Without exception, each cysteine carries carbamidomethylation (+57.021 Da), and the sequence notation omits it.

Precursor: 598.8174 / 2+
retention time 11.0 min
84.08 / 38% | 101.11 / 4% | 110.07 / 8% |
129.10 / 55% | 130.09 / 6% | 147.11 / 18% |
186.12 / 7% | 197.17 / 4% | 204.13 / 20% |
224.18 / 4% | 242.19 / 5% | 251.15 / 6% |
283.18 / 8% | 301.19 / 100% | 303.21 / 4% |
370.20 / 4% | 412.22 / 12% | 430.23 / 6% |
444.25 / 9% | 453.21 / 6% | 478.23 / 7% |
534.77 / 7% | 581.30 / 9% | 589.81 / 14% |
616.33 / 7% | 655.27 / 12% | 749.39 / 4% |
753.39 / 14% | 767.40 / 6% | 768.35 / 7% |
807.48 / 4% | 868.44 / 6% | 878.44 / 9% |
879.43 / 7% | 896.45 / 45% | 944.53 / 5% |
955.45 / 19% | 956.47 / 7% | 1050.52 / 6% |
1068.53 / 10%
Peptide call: KLSDHSVEPGK
Reliability: 99%
Alternative assignments: none found
Modifications: none
Precursor mass error: +0.5 ppm
Intensity explained: 89%
Bond coverage: 8 of 10
Protein's organism: Mus musculus
Neutral mass: 1195.620 Da
Marked peaks: 84.08 = imm(K-NH3), 101.11 = a1, 110.07 = imm(H), 129.10 = y1-H2O, 130.09 = y1-NH3, 147.11 = y1, 186.12 = y2-H2O, 204.13 = y2, 224.18 = b2-H2O, 242.19 = b2, 283.18 = y3-H2O, 301.19 = y3, 412.22 = y4-H2O, 430.23 = y4, 444.25 = b4, 453.21 = internal LSDH, 478.23 = y9++, 534.77 = y10++, 581.30 = b5, 589.81 = parent-H2O++, 616.33 = y6, 749.39 = b7-H2O, 753.39 = y7, 767.40 = b7, 878.44 = b8-H2O, 879.43 = b8-NH3, 896.45 = b8, 955.45 = y9, 1050.52 = b10, 1068.53 = y10

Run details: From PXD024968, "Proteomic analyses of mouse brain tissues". Sampled organism(s): Mus musculus. The proteins underwent trypsin digestion. Fragmentation was carried out by HCD, with Q Exactive HF as the instrument.